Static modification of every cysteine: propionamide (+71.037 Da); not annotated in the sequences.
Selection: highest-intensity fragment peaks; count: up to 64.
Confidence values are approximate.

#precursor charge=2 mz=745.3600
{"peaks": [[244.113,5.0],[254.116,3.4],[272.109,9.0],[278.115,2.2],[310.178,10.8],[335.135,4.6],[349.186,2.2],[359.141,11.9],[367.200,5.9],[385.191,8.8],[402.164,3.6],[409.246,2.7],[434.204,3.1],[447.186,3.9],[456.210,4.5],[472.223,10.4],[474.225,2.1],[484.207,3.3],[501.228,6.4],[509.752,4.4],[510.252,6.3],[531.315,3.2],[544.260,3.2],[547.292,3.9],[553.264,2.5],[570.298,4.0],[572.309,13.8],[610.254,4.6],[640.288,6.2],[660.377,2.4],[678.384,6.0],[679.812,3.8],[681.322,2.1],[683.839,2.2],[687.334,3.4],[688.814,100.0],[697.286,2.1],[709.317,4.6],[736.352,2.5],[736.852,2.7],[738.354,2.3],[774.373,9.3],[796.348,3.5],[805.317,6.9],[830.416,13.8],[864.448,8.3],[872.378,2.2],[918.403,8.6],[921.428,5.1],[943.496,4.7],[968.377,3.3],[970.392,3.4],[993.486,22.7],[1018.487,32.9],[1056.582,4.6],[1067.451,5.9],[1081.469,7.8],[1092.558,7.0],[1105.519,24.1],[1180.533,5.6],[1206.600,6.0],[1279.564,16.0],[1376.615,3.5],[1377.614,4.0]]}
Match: IPCSPFSDYVYK
P(correct): 99%
Other possibilities: none found
Modified residues: only the fixed ones
Formula: C70H100N14O20S
Calculated monoisotopic mass: 1488.6959 Da
Backbone bonds with an ion: 10 of 11
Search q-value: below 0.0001
Species: Homo sapiens
Observed mass: 1488.705 Da
Specificity: one end was not made by the enzyme
Labelled peaks:
internal-PC-CO 244.113
internal-PC 272.109
y2 310.178
internal-PCS 359.141
b3 385.191
y3 409.246
internal-PFSD 447.186
b4 472.223
y8-NH3++ 501.228
y8++ 509.752
y9-H2O++ 544.260
y9++ 553.264
y4 572.309
internal-PFSDY 610.254
y10++ 640.288
y11-H2O++ 679.812
y5 687.334
y11++ 688.814
internal-PFSDYV 709.317
p-H2O++ 736.352
p-NH3++ 736.852
y6 774.373
b8 918.403
y7 921.428
y8 1018.487
b9 1081.469
y9 1105.519
b10 1180.533
y10 1279.564
y11 1376.615
y11 13C 1377.614

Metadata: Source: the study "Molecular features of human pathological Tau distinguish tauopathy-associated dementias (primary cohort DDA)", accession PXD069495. The sample was obtained from Homo sapiens. Sample conditions: material: cerebral cortex; clinical group: chronic traumatic encephalopathy; extract: sarkosyl-insoluble fraction. Enzymatic digestion was performed using trypsin. The measurements were made on timsTOF Pro.